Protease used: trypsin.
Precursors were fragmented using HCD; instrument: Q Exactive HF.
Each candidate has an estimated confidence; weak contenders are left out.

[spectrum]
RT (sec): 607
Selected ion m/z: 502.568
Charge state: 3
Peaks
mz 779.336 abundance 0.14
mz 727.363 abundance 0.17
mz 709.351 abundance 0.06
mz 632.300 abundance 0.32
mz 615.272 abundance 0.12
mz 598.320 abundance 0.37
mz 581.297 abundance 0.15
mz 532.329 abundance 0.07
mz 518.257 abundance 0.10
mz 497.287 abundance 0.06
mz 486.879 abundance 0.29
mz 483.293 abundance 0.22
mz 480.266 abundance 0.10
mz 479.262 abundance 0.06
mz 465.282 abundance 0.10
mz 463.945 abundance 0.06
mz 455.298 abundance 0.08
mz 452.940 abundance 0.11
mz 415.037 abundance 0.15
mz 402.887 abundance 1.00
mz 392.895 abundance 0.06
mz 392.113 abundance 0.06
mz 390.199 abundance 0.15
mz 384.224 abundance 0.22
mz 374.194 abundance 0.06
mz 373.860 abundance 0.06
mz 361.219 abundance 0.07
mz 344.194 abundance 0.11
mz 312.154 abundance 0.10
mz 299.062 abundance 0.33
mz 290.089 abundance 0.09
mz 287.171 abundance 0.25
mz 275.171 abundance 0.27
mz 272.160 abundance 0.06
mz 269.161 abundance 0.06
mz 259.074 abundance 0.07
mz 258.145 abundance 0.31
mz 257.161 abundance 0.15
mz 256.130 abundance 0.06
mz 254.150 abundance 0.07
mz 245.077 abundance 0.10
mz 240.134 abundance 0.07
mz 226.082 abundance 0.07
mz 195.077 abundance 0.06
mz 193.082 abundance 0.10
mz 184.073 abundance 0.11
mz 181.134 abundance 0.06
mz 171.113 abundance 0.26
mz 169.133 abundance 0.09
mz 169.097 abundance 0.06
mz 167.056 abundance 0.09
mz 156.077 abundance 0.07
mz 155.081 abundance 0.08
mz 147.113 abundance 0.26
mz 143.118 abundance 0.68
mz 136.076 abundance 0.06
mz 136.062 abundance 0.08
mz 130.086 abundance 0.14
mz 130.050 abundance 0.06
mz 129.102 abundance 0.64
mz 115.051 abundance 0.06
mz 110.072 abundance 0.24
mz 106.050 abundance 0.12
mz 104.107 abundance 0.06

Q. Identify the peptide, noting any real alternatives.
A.
  KSAPVDEM(ox)NQDQK 99%

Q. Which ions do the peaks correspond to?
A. 129.102: y1-H2O, 598.320: b6, 632.300: y5, 258.145: y2-NH3, 275.171: y2, 147.113: y1, 287.171: b3, 483.293: b5, 384.224: b4, 727.363: b7, 257.161: y2-H2O, 390.199: y3, 581.297: b6-NH3, 130.086: y1-NH3, 779.336: y6, 615.272: y5-NH3, 518.257: y4, 312.154: int. PVD, 465.282: b5-H2O, 455.298: a5, 709.351: b7-H2O, 392.113: int. DEM(ox), 256.130: int. SAP, 269.161: b3-H2O